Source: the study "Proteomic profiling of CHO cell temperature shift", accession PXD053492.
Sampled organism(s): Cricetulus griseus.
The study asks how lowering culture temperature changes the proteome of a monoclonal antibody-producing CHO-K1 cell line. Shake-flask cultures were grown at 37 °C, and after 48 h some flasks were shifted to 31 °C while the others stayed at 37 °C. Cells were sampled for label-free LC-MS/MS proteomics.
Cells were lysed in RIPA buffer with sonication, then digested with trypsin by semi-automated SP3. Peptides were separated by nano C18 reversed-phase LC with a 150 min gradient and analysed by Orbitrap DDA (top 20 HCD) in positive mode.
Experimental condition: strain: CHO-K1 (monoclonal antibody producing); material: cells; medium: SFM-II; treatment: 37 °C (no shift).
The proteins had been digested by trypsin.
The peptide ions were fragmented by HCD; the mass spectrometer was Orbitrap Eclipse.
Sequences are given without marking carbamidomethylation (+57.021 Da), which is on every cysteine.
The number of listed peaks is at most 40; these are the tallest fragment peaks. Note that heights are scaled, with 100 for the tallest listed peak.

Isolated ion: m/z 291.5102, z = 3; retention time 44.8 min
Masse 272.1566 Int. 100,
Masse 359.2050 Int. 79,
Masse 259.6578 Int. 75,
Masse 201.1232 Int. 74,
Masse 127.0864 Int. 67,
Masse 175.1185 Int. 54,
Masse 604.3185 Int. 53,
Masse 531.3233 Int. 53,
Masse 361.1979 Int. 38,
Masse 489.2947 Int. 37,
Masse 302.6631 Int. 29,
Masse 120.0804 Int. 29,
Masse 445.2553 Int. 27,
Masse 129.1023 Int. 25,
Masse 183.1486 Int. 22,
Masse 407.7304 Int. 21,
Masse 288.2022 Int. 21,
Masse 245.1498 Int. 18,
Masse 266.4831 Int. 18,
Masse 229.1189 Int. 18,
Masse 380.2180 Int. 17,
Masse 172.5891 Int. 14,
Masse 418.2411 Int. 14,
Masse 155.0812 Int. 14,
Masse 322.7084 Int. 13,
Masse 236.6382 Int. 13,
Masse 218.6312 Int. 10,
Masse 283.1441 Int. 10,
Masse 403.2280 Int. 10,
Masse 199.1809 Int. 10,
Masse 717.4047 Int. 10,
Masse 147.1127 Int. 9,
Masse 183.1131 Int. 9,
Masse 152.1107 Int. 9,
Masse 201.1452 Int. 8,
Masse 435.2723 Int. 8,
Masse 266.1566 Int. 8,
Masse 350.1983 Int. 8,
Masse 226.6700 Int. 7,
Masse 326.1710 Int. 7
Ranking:
#1 IDLLDRK (confidence 0.99)
Modifications: none | Theoretical neutral mass: 871.5127 Da | Error: -4.5 ppm
Peak assignments:
- 147.1127: y_1
- 152.1107: y_2++
- 418.2411: y_3
- 531.3233: y_4
- 322.7084: y_5++
- 380.2180: y_6++
- 229.1189: b_2
- 129.1023: y_1-H2O
- 201.1232: a_2